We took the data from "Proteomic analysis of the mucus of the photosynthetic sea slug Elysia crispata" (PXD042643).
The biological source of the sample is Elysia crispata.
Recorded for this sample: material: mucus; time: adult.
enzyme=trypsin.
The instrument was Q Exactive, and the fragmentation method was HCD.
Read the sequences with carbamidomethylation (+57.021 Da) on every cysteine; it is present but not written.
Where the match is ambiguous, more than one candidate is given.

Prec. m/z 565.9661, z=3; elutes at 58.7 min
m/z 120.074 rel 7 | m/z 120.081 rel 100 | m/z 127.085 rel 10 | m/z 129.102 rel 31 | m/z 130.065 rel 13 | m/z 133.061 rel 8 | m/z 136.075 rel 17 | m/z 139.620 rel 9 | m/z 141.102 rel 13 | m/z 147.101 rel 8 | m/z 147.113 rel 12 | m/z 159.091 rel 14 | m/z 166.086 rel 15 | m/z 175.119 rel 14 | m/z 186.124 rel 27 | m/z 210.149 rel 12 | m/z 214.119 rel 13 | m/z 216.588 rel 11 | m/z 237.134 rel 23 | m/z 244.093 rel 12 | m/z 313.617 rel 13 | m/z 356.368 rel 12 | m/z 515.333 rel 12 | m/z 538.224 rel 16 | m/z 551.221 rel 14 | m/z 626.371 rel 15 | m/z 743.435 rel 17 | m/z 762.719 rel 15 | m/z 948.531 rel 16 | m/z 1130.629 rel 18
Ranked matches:
1. VHADDPISFAQLINR (confidence 90%)
PTMs: none | Molecular formula: C75H118N22O23 | Calculated monoisotopic mass: 1694.8740 Da | Backbone bonds with an ion: 5 of 14 | Source protein: Coatomer subunit beta (RRG08_000943, A0AAE1DY92) | Residues: 664-678 | Protein's organism: Elysia crispata | Observed mass: 1694.876 Da
Peak identities: y(1) at 175.119 | y(4) at 515.333 | y(8) at 948.531 | b(2) at 237.134 | b(5) at 538.224 | y(5)-NH3 at 626.371 | immonium F at 120.081